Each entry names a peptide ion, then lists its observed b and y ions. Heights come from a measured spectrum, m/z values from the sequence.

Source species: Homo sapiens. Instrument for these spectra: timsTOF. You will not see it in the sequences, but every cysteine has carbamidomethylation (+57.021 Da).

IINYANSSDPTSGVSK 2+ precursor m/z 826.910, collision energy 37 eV
390.235 (686) = y4 / 504.282 (434) = b4 / 575.319 (391) = b5 / 675.367 (652) = y7 / 689.362 (981) = b6 /
877.426 (417) = y9 / 964.458 (999) = y10 / 978.453 (348) = b9 / 1078.501 (660) = y11 / 1149.538 (643) = y12 /
1419.675 (434) = b14

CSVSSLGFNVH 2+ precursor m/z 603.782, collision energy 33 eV
248.070 (843) = b2 / 347.138 (715) = b3 / 369.188 (455) = y3 / 434.170 (346) = b4 / 516.257 (355) = y4 /
521.202 (199) = b5 / 573.278 (701) = y5 / 686.362 (284) = y6 / 691.308 (284) = b7 / 773.394 (317) = y7 /
860.426 (999) = y8 / 959.495 (578) = y9 / 1046.526 (241) = y10 / 1051.488 (194) = b10

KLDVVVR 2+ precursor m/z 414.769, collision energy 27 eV
274.187 (440) = y2 / 357.213 (428) = b3 / 373.256 (217) = y3 / 456.282 (293) = b4 / 472.324 (388) = y4 /
555.350 (202) = b5 / 587.351 (999) = y5 / 700.435 (806) = y6

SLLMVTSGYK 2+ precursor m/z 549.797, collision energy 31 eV
201.123 (519) = b2 / 310.176 (229) = y2 / 314.207 (242) = b3 / 367.198 (197) = y3 / 445.248 (260) = b4 /
454.230 (170) = y4 / 544.316 (166) = b5 / 555.277 (985) = y5 / 645.364 (94) = b6 / 654.346 (932) = y6 /
732.396 (255) = b7 / 785.386 (999) = y7 / 898.470 (457) = y8

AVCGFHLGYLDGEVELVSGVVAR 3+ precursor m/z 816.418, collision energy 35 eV
246.156 (152) = y2 / 331.143 (156) = b3 / 344.211 (146) = y7^2+ / 345.224 (184) = y3 / 400.753 (330) = y8^2+ /
444.293 (142) = y4 / 501.314 (974) = y5 / 503.234 (134) = b9^2+ / 514.809 (135) = y10^2+ / 535.233 (146) = b5 /
579.330 (126) = y11^2+ / 588.346 (999) = y6 / 607.841 (152) = y12^2+ / 617.290 (103) = b11^2+ / 645.800 (93) = b12^2+ /
665.354 (131) = y13^2+ / 672.292 (126) = b6 / 687.415 (375) = y7 / 710.322 (311) = b13^2+ / 759.856 (152) = b14^2+ /
785.376 (110) = b7 / 800.499 (582) = y8 / 824.377 (202) = b15^2+ / 842.398 (195) = b8 / 880.919 (152) = b16^2+ /
929.541 (257) = y9 / 930.453 (205) = b17^2+ / 973.969 (128) = b18^2+ / 1002.480 (131) = b19^2+ / 1005.461 (81) = b9 /
1028.610 (84) = y10 / 1052.014 (143) = b20^2+ / 1059.055 (232) = y20^2+ / 1118.545 (84) = b10 / 1139.070 (187) = y21^2+ /
1157.652 (87) = y11 / 1214.674 (114) = y12 / 1233.572 (193) = b11 / 1290.594 (131) = b12 / 1329.701 (84) = y13 /
1419.636 (95) = b13 / 1518.705 (137) = b14

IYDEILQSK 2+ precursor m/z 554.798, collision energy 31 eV
234.145 (327) = y2 / 277.155 (286) = b2 / 362.203 (404) = y3 / 392.182 (440) = b3 / 475.287 (495) = y4 /
521.224 (436) = b4 / 588.372 (236) = y5 / 634.308 (363) = b5 / 717.414 (649) = y6 / 832.441 (999) = y7 /
995.504 (622) = y8

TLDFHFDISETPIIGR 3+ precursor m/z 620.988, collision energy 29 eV
278.184 (722) = y5^2+ / 328.708 (407) = y6^2+ / 345.224 (456) = y3 / 438.698 (999) = b7^2+ / 458.309 (553) = y4 /
495.240 (640) = b8^2+ / 538.756 (577) = b9^2+ / 555.361 (776) = y5 / 614.293 (209) = b5 / 653.801 (553) = b11^2+ /
656.409 (296) = y6 / 692.865 (271) = y12^2+ / 761.362 (136) = b6 / 785.452 (562) = y7 / 815.412 (189) = b14^2+ /
823.912 (417) = y14^2+ / 872.484 (291) = y8 / 876.389 (242) = b7 / 880.454 (539) = y15^2+ / 989.473 (281) = b8 /
1076.505 (242) = b9 / 1205.547 (204) = b10

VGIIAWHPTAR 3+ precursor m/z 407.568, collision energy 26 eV
291.161 (183) = y5^2+ / 347.204 (65) = y3 / 384.201 (304) = y6^2+ / 419.720 (187) = y7^2+ / 444.257 (999) = y4 /
476.262 (183) = y8^2+ / 532.804 (331) = y9^2+ / 561.314 (314) = y10^2+ / 581.315 (370) = y5 / 767.395 (470) = y6 /
838.432 (491) = y7 / 951.516 (466) = y8

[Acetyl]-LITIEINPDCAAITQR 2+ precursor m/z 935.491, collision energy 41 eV
269.186 (201) = b2 / 303.178 (431) = y2 / 370.234 (558) = b3 / 404.225 (367) = y3 / 483.318 (388) = b4 /
517.309 (180) = y4 / 588.346 (212) = y5 / 612.360 (999) = b5 / 659.383 (279) = y6 / 725.444 (357) = b6 /
819.414 (162) = y7 / 839.487 (332) = b7 / 934.441 (350) = y8 / 936.540 (222) = b8 / 1031.494 (657) = y9 /
1145.537 (413) = y10 / 1211.598 (480) = b10 / 1258.621 (208) = y11 / 1387.663 (184) = y12 / 1500.748 (159) = y13

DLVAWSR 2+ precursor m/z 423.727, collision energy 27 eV
229.118 (78) = b2 / 262.151 (78) = y2 / 328.187 (112) = b3 / 448.230 (93) = y3 / 519.267 (999) = y4 /
618.336 (712) = y5 / 672.335 (168) = b6 / 731.420 (86) = y6

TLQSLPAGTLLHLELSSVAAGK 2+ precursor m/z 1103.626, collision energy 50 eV
343.198 (640) = b3 / 346.208 (647) = y4 / 430.230 (408) = b4 / 532.309 (246) = y6 / 543.314 (415) = b5 /
640.366 (317) = b6 / 711.404 (218) = b7 / 861.468 (661) = y9 / 869.473 (528) = b9 / 1095.641 (366) = b11 /
1111.611 (380) = y11 / 1674.943 (999) = b16

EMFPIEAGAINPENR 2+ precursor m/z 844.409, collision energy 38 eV
261.090 (369) = b2 / 289.162 (97) = y2 / 408.159 (280) = b3 / 418.204 (145) = y3 / 515.257 (537) = y4 /
618.296 (287) = b5 / 629.300 (216) = y5 / 742.384 (272) = y6 / 747.338 (272) = b6 / 813.421 (459) = y7 /
818.375 (540) = b7 / 870.443 (365) = y8 / 875.397 (276) = b8 / 941.480 (999) = y9 / 946.434 (194) = b9 /
1059.518 (302) = b10 / 1070.522 (224) = y10 / 1173.561 (97) = b11 / 1183.607 (186) = y11 / 1270.614 (104) = b12 /
1280.659 (127) = y12

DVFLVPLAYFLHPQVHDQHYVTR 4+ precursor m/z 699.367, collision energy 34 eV
215.103 (178) = b2 / 362.171 (732) = b3 / 375.235 (391) = y3 / 475.255 (682) = b4 / 528.255 (498) = y8^2+ /
538.298 (153) = y4 / 574.324 (402) = b5 / 577.789 (306) = y9^2+ / 675.357 (334) = y5 / 690.344 (999) = y11^2+ /
758.874 (377) = y12^2+ / 803.416 (217) = y6 / 815.416 (448) = y13^2+ / 855.497 (430) = b8 / 888.950 (199) = y14^2+ /
918.443 (124) = y7 / 970.482 (299) = y15^2+ / 1006.000 (121) = y16^2+ / 1055.502 (160) = y8 / 1062.542 (267) = y17^2+ /
1111.069 (466) = y18^2+ / 1154.570 (263) = y9 / 1160.603 (277) = y19^2+ / 1379.682 (149) = y11